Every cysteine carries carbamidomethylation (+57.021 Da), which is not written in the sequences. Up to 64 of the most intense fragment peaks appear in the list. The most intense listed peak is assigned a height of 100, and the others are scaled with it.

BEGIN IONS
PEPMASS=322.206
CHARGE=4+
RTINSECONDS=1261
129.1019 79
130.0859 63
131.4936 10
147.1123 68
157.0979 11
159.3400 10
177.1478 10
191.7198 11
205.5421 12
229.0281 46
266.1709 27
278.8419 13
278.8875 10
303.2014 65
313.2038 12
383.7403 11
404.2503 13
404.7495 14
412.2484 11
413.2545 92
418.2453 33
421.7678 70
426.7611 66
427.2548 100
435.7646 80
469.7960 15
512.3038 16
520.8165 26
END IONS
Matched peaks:
147.1123 → y1 +K
303.2014 → y3 +GV
435.7646 → b8++
520.8165 → b10++ +IG
129.1019 → y1-H2O
130.0859 → y1-NH3
383.7403 → b7-NH3++
426.7611 → b8-H2O++
427.2548 → b8-NH3++
512.3038 → b10-NH3++
157.0979 → int GV
First choice: KRGVRVSSIGVK
Conf.: fairly high, 90%
Alternative assignments: none
Mods: none; Cleavages seen: 4 of 11; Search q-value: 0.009; Species: Homo sapiens; Residues the ladder does not order: K1-S8

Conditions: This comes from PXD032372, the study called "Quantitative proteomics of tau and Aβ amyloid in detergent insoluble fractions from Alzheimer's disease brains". Sample: Homo sapiens. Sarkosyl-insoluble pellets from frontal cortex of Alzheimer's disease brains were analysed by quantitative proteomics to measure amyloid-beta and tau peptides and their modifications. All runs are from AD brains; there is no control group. Recorded for this sample: material: frontal cortex; clinical group: Alzheimer's disease. Proteolysis was carried out with Lys-N. Instrument: Orbitrap Eclipse; fragmentation: HCD.